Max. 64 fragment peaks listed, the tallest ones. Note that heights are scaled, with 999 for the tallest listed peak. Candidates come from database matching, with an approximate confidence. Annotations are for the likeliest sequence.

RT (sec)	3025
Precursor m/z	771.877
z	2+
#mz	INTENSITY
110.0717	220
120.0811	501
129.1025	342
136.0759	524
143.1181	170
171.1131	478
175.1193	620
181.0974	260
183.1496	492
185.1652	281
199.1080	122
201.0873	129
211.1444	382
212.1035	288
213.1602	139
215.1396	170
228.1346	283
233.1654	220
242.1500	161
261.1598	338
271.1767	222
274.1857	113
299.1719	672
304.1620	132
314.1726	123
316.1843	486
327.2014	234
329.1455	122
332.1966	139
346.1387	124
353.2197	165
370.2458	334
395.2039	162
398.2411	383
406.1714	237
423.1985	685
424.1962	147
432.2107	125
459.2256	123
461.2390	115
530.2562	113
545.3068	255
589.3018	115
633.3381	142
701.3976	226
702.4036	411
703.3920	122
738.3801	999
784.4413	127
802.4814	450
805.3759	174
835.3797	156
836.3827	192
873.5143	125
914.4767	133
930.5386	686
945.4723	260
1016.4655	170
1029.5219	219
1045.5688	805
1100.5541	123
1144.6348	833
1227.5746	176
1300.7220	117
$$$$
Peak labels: 120.0811 = immonium F; 233.1654 = a2; 261.1598 = b2; 316.1843 = y3; 332.1966 = b3; 461.2390 = b4; 589.3018 = b5; 738.3801 = y8; 805.3759 = b7; 1016.4655 = b10; 1227.5746 = b12
Putative IDs:
#1 FLAEQSEPGGPNPLS: secure
Chemical formula: C68H103N17O24 | Calculated mass: 1541.7362 Da | Share of listed intensity explained: 19% | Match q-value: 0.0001 | Protein: Proteasome protein (FRAAL1976, Q0RPA7) | Precursor neutral mass: 1541.739 Da
Likely interfering peptide: VAAGVVDGAGTVLASVR, 2+, precursor 771.44. Ions: 171.1131 = b2; 175.1193 = y1; 242.1500 = b3; 274.1857 = y2; 299.1719 = b4; 398.2411 = b5; 802.4814 = y8; 873.5143 = y9; 930.5386 = y10; 1045.5688 = y11; 1144.6348 = y12; 1300.7220 = y14

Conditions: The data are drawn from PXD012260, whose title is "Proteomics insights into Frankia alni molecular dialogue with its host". Biological source: Frankia alni ACN14a. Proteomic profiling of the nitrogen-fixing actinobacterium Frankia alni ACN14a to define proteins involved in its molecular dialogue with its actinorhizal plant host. Sample details: strain: ACN14a. The digest was prepared with trypsin. The measurements were made on Q Exactive.